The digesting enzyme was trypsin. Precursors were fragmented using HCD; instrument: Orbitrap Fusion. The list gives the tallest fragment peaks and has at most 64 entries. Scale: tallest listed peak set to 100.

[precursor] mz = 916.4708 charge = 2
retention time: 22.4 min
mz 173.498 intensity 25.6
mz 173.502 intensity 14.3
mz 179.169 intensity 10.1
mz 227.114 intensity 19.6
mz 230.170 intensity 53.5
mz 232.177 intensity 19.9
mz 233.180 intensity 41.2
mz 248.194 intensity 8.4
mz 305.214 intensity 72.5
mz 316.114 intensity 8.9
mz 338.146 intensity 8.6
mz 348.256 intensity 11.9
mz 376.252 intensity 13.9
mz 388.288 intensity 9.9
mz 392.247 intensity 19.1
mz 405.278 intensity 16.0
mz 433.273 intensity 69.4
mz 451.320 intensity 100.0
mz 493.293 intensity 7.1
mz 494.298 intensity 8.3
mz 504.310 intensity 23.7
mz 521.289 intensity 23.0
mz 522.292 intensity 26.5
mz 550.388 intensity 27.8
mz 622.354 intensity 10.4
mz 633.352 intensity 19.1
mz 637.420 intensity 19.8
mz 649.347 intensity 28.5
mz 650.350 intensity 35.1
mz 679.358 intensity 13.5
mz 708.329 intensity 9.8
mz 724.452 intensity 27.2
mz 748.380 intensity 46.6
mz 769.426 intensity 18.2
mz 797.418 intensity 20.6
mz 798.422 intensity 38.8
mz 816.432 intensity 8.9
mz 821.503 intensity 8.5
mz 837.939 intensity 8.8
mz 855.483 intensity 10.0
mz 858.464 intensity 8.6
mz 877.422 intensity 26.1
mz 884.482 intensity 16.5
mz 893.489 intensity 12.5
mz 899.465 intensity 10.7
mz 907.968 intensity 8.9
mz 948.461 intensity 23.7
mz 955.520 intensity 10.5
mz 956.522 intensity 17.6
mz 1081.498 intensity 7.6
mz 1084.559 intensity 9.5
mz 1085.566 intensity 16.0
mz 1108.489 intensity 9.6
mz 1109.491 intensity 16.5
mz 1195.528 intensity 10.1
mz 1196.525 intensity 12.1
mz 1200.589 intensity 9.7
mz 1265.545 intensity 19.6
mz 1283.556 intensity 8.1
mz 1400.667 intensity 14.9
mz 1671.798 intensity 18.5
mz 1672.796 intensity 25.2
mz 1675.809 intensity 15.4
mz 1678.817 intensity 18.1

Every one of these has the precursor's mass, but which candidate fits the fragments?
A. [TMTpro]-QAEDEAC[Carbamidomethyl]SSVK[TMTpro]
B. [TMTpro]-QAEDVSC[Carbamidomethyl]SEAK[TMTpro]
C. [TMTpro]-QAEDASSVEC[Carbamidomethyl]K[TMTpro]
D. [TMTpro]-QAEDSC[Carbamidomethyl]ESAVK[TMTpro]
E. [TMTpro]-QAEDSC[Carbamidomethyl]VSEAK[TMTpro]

[TMTpro]-QAEDEAC[Carbamidomethyl]SSVK[TMTpro] (A).

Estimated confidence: 99%
Fragment ions: 305.214 is whole tag, 316.114 is int(AED), 405.278 is a(1), 433.273 is b(1), 451.320 is y(1), 504.310 is b(2), 550.388 is y(2), 633.352 is b(3), 637.420 is y(3), 724.452 is y(4), 748.380 is b(4), 877.422 is b(5), 884.482 is y(5), 948.461 is b(6), 955.520 is y(6), 1084.559 is y(7), 1108.489 is b(7), 1195.528 is b(8), 1196.525 is b(8) isotope